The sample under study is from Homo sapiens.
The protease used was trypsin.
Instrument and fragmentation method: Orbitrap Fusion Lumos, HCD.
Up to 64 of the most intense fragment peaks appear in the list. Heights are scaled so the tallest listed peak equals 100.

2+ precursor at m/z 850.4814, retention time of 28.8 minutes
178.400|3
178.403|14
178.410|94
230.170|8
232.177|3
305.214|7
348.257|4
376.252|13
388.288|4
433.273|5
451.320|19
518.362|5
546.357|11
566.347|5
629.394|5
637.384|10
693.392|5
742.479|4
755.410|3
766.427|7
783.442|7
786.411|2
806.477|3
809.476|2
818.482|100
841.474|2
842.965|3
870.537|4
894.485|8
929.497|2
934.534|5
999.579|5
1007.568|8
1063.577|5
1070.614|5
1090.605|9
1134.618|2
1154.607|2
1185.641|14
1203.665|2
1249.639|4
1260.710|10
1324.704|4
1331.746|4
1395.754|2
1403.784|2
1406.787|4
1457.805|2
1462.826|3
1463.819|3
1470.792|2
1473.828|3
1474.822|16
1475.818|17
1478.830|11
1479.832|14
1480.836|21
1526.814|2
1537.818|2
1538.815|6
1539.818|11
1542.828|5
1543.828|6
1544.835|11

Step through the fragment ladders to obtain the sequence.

Taking the precursor at m/z 850.4814 with its charge of 2+, we get a neutral mass of 1698.948 Da.

Start at 19.018 (water plus a proton) and follow the y series from the C-terminus:
y1 451.320: +432.302 = K(+304.21)
y2 566.347: +115.027 = D
y3 637.384: +71.037 = A
y4 766.427: +129.043 = E
y5 894.485: +128.058 = Q
y6 1007.568: +113.083 = L/I
y7 1154.607: +147.039 = M(+15.99)
y9 1324.704: +170.097 = a mass that would fit A + V, or G + L/I
Last y -> MH+ (whole peptide): 375.25 = A with the terminal +304.21

b ions, from the N-terminus, starting at a proton (1.007):
b1 376.252: +375.245 = A with the terminal +304.21
b2 433.273: +57.021 = G
b3 546.357: +113.084 = L/I
b4 693.392: +147.035 = M(+15.99)
b5 806.477: +113.085 = L/I
b6 934.534: +128.057 = Q
b7 1063.577: +129.043 = E
b8 1134.618: +71.041 = A
b9 1249.639: +115.021 = D
MH+ - H2O - last b ion: 432.31 = K(+304.21)

Matched to (tmtpro)-AGLM(ox)LQEADK(tmtpro), 1698.947 Da calc. Note that the steps do not separate L from I.

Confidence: 0.99
Ion assignments:
| m/z | ion |
|---|---|
| 305.214 | tag ion |
| 348.257 | a1 |
| 376.252 | b1 |
| 433.273 | b2 |
| 451.320 | y1 |
| 518.362 | a3 |
| 546.357 | b3 |
| 566.347 | y2 |
| 629.394 | b4-CH4SO |
| 637.384 | y3 |
| 693.392 | b4 |
| 742.479 | b5-CH4SO |
| 766.427 | y4 |
| 806.477 | b5 |
| 818.482 | p-CH4SO++ |
| 841.474 | p-H2O++ |
| 870.537 | b6-CH4SO |
| 894.485 | y5 |
| 934.534 | b6 |
| 999.579 | b7-CH4SO |
| 1007.568 | y6 |
| 1063.577 | b7 |
| 1070.614 | b8-CH4SO |
| 1090.605 | y7-CH4SO |
| 1134.618 | b8 |
| 1154.607 | y7 |
| 1185.641 | b9-CH4SO |
| 1249.639 | b9 |
| 1260.710 | y9-CH4SO |
| 1324.704 | y9 |